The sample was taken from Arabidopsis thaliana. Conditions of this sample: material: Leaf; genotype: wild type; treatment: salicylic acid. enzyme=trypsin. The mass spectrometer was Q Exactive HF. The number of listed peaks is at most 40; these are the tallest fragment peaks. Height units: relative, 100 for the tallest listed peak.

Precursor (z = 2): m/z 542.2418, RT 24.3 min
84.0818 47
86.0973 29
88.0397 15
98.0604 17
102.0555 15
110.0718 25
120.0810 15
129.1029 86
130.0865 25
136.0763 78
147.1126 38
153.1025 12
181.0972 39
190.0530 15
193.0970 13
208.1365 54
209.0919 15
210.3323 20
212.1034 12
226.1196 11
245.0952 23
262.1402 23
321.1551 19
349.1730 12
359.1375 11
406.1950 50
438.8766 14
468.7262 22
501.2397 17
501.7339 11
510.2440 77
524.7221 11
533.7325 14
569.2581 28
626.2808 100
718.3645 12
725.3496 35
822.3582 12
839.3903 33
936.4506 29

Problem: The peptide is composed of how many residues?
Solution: 10 residues.

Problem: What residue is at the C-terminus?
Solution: Residue: lysine (K).

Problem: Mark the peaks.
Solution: 147.1126 is y(1)+, 262.1402 is y(2)+, 349.1730 is y(3)+, 406.1950 is y(4)+, 569.2581 is y(5)+, 626.2808 is y(6)+, 725.3496 is y(7)+, 839.3903 is y(8)+, 936.4506 is y(9)+, 468.7262 is y(9)++, 245.0952 is b(2)+, 359.1375 is b(3)+, 129.1029 is y(1)-H2O+, 130.0865 is y(1)-NH3+, 181.0972 is b(2)-CH4SO+, 510.2440 is precursor-CH4SO++, 533.7325 is precursor-NH3++, 212.1034 is PN internal, 84.0818 is imm. K-NH3, 88.0397 is imm. D, 136.0763 is imm. Y

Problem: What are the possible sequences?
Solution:
1. M[Oxidation]PNVGYGSDK 0.99

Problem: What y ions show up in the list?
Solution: y1, y2, y3, y4, y5, y6, y7, y8 and y9.

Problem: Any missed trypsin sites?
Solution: Zero missed sites.

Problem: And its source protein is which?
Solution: Large ribosomal subunit protein eL32y (RPL32B, Q9FHG2), residues 53 to 62; number of other genes with the same peptide: 1.